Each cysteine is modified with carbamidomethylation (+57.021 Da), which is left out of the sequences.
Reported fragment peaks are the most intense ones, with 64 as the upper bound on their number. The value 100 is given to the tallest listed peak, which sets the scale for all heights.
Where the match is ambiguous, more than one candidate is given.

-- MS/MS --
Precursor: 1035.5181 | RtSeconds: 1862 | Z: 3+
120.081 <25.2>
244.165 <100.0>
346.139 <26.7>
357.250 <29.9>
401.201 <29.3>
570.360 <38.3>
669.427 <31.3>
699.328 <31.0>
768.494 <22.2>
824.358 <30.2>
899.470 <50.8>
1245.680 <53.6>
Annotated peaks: 120.081: immonium F, 244.165: y(2), 346.139: b(3)-H2O, 357.250: y(3), 401.201: int. ITEG, 570.360: y(6), 669.427: y(7), 768.494: y(8), 824.358: b(15)++, 1245.680: y(12)
Call: FSEPDQDEKGNITEGLVFSNEVVGGVIPK
ID confidence: 90%
Also possible: nothing close
Molecular formula: C137H214N34O48
Theoretical neutral mass: 3103.5350 Da
Matched intensity: 83%
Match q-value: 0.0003
Measured neutral mass: 3103.532 Da
Order not shown by the fragments: F1-G15, L16-V17, F18-E21, G24-V26, P28-K29

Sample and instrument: Sample details: material: biological traces on historical clothing; extract: SDS-PAGE single band, trypsin digest. The proteins underwent trypsin digestion. Instrument | Orbitrap Astral.